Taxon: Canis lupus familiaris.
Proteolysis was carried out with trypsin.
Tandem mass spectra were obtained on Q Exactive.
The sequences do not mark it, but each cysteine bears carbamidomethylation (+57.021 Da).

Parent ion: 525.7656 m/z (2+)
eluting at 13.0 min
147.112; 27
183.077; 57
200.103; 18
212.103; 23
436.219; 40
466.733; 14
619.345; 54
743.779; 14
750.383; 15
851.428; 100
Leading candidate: AQTMTNSGIK (prob. 0.90)
Mods: none | Formula: C42H75N13O16S | Calculated monoisotopic mass: 1049.5175 Da | Explained intensity: 75% | Bond coverage: 4 of 9 | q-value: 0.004 | Residues whose order the peaks leave open: A1-Q2, T5-I9
Interpreted peaks: y(1) 147.112, b(2)-NH3 183.077, b(2) 200.103, y(6) 619.345, y(7) 750.383, y(8) 851.428